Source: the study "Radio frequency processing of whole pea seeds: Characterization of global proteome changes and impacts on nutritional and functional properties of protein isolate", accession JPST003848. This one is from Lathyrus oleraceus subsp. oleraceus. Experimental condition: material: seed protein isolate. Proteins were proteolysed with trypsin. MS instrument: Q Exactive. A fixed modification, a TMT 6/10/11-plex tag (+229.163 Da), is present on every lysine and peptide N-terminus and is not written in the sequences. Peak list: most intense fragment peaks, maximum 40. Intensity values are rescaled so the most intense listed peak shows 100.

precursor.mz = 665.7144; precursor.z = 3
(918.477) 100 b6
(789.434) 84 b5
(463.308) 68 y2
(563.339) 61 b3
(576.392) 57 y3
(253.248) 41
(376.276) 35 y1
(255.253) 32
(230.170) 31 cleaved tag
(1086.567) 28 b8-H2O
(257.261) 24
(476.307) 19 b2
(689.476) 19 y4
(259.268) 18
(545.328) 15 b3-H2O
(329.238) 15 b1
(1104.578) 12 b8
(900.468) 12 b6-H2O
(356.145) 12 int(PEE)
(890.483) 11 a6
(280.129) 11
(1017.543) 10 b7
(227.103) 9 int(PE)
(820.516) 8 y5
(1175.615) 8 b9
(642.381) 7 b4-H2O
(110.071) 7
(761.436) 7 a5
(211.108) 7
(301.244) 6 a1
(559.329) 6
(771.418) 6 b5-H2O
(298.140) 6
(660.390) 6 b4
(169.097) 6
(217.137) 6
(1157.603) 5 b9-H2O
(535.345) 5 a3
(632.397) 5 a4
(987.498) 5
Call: VFSPEEVSAMILSK
Confidence: firm
Modified residues: only the fixed ones
Theoretical neutral mass: 1994.1164 Da
Mass error: +2.5 ppm
Intensity explained: 80%
From protein: Luminal-binding protein 4 (KIW84_070677, A0A9D4ZUW7)
Residues: 205-218
Taxon: Pisum sativum
Order not shown by the fragments: none